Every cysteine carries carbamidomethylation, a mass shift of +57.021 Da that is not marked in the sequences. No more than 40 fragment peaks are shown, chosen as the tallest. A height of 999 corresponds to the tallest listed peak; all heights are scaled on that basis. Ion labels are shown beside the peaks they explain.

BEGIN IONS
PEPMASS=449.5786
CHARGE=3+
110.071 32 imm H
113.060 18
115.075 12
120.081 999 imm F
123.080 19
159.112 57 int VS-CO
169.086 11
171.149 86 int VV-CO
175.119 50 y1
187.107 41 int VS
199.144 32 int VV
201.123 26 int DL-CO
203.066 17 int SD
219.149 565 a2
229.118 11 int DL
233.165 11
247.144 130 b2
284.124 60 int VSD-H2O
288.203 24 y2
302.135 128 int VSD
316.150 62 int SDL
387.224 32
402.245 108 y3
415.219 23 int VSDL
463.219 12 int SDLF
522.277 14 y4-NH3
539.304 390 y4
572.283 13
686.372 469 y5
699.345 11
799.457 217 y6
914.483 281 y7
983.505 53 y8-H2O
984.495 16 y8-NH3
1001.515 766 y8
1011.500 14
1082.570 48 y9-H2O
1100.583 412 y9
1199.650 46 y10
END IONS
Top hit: FVVSDLFHNLR, confident, 99%
Mods: none
Elemental formula: C63H95N17O16
Intensity explained: 97%
Cleavages seen: 10 of 10
Neutral mass: 1345.714 Da
Order not shown by the fragments: none

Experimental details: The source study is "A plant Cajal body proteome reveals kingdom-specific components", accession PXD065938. This one is from Nicotiana benthamiana. Sample conditions: material: leaf nuclear fractions and isolated Cajal bodies; extract: fluorescence-activated sorted nuclei and particles, crosslink reversed; method: label-free, Orbitrap Exploris 480, top20 HCD; pooled peak list. enzyme=trypsin. Fragments with a clear isotope pattern were recalculated as singly charged ions.